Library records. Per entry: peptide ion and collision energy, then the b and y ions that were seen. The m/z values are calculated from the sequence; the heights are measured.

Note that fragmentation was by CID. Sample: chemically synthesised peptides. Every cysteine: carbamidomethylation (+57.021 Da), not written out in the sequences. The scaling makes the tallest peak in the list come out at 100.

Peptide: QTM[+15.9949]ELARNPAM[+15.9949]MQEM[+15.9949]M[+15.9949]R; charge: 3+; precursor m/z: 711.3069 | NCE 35
230.1135	3	b2
235.0985	1	y3^2+
322.1544	3	y2
377.1489	4	b3
429.1693	3	y6^2+
469.1898	5	y3
502.6870	16	y7^2+
506.1915	3	b4
529.2584	3	b9^2+
538.2056	4	y8^2+
564.7770	16	b10^2+
586.7320	31	y9^2+
598.2324	9	y4
619.2756	9	b5
638.2947	8	b11^2+
643.7534	17	y10^2+
690.3127	47	b6
703.8149	5	b12^2+
721.8040	50	y11^2+
726.2909	8	y5
757.3226	100	y12^2+
767.8442	6	b13^2+
813.8646	35	y13^2+
832.3655	11	b14^2+
846.4138	5	b7
857.3314	14	y6
878.3859	27	y14^2+
951.9036	41	y15^2+
960.4567	6	b8
979.4009	5	b16^2+
1002.4274	3	y16^2+
1004.3668	34	y7
1057.5095	1	b9
1075.4039	3	y8
1128.5466	3	b10
1172.4567	5	y9
1275.5820	5	b11
1286.4996	1	y10
1406.6226	1	b12
1534.6810	1	b13

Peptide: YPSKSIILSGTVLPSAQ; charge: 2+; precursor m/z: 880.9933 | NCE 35
261.1234	1	b2
305.1456	1	y3
348.1554	1	b3
402.1983	69	y4
451.7709	1	b8^2+
476.2504	2	b4
495.2870	1	b9^2+
515.2824	23	y5
523.7977	1	b10^2+
563.2824	1	b5
574.3215	1	b11^2+
614.3508	2	y6
623.8557	1	b12^2+
676.3665	7	b6
680.3978	2	b13^2+
715.3985	2	y7
728.9241	1	b14^2+
750.9352	1	y15^2+
772.4199	9	y8
772.4401	9	b15^2+
789.4505	28	b7
799.4616	11	y16^2+
807.9587	10	b16^2+
859.4520	19	y9
902.5346	25	b8
972.5360	16	y10
989.5666	14	b9
1046.5880	3	b10
1085.6201	6	y11
1147.6357	5	b11
1198.7042	1	y12
1246.7042	29	b12
1285.7362	1	y13
1359.7882	100	b13
1413.8312	1	y14
1456.8409	1	b14
1500.8632	1	y15
1543.8730	1	b15
1597.9159	1	y16
1614.9102	3	b16

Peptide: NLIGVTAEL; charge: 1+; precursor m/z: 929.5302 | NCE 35
261.1445	1	y2
332.1816	1	y3
341.2183	6	b3
398.2398	6	b4
433.2293	3	y4
497.3082	30	b5
532.2977	6	y5
589.3192	21	y6
598.3559	17	b6
669.3930	26	b7
702.4033	32	y7
798.4356	100	b8
815.4873	4	y8

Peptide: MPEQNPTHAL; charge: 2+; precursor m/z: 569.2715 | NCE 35
203.1390	2	y2
229.1005	2	b2
326.6743	1	y6^2+
340.1979	7	y3
358.1431	6	b3
390.7036	1	y7^2+
441.2456	2	y4
455.2249	2	y8^2+
468.2056	23	b8^2+
486.2017	7	b4
503.7242	100	b9^2+
503.7513	100	y9^2+
538.2984	27	y5
600.2446	11	b5
652.3413	10	y6
697.2974	1	b6
780.3999	7	y7
798.3451	7	b7
909.4424	8	y8
935.4040	5	b8
1006.4411	9	b9
1006.4952	9	y9

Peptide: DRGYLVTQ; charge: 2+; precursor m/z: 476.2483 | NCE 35
147.0764	11	y1
248.1241	60	y2
272.1353	1	b2
303.1557	1	b5^2+
329.1568	1	b3
347.1925	9	y3
352.6899	1	b6^2+
403.2138	5	b7^2+
460.2766	6	y4
492.2201	7	b4
605.3042	16	b5
623.3399	1	y5
680.3614	2	y6
704.3726	100	b6
805.4203	49	b7
836.4625	1	y7

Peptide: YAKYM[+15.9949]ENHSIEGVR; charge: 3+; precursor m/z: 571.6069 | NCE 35
166.1080	1	y3^2+
175.1190	5	y1
182.1050	1	b3^2+
230.6293	1	y4^2+
235.1077	7	b2
274.1874	1	y2
287.1714	1	y5^2+
330.6874	1	y6^2+
331.2088	16	y3
337.1544	1	b5^2+
363.2027	6	b3
399.2169	10	y7^2+
401.6756	2	b6^2+
456.2383	28	y8^2+
458.6971	1	b7^2+
460.2514	21	y4
520.7596	5	y9^2+
526.2660	8	b4
527.2266	34	b8^2+
570.7426	1	b9^2+
573.3355	1	y5
594.2773	17	y10^2+
627.2846	6	b10^2+
660.3675	55	y6
673.3014	2	b5
675.8090	100	y11^2+
691.8059	13	b11^2+
720.3167	4	b12^2+
739.8564	82	y12^2+
769.8508	6	b13^2+
775.3750	24	y13^2+
797.4265	7	y7
802.3440	13	b6
911.4694	6	y8
916.3869	6	b7
1040.5120	1	y9
1053.4458	1	b8
1140.4779	1	b9
1187.5474	1	y10
1350.6107	1	y11

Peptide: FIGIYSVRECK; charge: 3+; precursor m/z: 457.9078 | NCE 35
147.1128	1	y1
261.1598	8	b2
296.6472	1	y4^2+
307.1435	1	y2
318.1812	1	b3
346.1814	1	y5^2+
389.6974	1	y6^2+
431.2653	1	b4
468.7687	1	b8^2+
471.2291	2	y7^2+
527.7711	1	y8^2+
533.2900	1	b9^2+
556.2819	100	y9^2+
592.2872	1	y4
594.3286	1	b5
612.8239	3	y10^2+
613.3054	3	b10^2+
681.3607	1	b6
691.3556	1	y5
778.3876	1	y6
941.4509	1	y7

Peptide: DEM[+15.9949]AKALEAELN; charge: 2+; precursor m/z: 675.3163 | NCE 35
245.0768	1	b2
246.1448	13	y2
375.1874	8	y3
388.1864	1	b7^2+
392.1122	4	b3
444.2453	1	y8^2+
446.2245	17	y4
452.7077	1	b8^2+
463.1493	6	b4
479.7638	1	y9^2+
488.2262	4	b9^2+
552.7475	56	b10^2+
575.2672	23	y5
591.2443	11	b5
609.2896	100	b11^2+
617.8029	6	y11^2+
662.2814	5	b6
688.3512	4	y6
759.3883	6	y7
775.3655	37	b7
887.4833	4	y8
904.4081	43	b8
958.5204	3	y9
975.4452	28	b9
1104.4878	49	b10
1105.5558	23	y10
1217.5718	15	b11
1234.5984	1	y11

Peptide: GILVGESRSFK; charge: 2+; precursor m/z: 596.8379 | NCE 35
171.1128	2	b2
284.1969	29	b3
294.1812	2	y2
312.6768	1	y5^2+
377.1981	1	y6^2+
381.2133	3	y3
383.2653	5	b4
405.7089	7	y7^2+
406.7349	1	b8^2+
440.2867	1	b5
450.2509	1	b9^2+
455.2431	36	y8^2+
511.7851	64	y9^2+
523.7851	1	b10^2+
537.3143	3	y4
568.3271	3	y10^2+
569.3293	3	b6
624.3464	18	y5
656.3614	1	b7
753.3890	11	y6
810.4105	100	y7
812.4625	7	b8
899.4945	6	b9
909.4789	36	y8
1022.5629	9	y9
1046.5629	16	b10

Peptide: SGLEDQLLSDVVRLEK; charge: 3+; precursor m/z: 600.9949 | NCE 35
195.1234	1	y3^2+
258.1448	5	b3
273.1739	1	y4^2+
276.1554	1	y2
322.7081	1	y5^2+
372.2423	1	y6^2+
387.1874	3	b4
389.2395	1	y3
429.7558	1	y7^2+
473.2718	4	y8^2+
502.2144	3	b5
529.8138	7	y9^2+
545.3406	1	y4
586.3559	9	y10^2+
630.2729	1	b6
644.4090	1	y5
650.3852	10	y11^2+
706.8726	1	b13^2+
707.8986	48	y12^2+
743.3570	1	b7
743.4774	1	y6
763.4147	8	b14^2+
772.4199	100	y13^2+
827.9360	1	b15^2+
828.9620	30	y14^2+
856.4411	1	b8
857.4727	10	y15^2+
858.5043	3	y7
943.4731	1	b9
945.5364	1	y8
1058.5000	1	b10
1058.6205	1	y9
1157.5685	1	b11
1171.7045	1	y10
1256.6368	1	b12
1412.7380	1	b13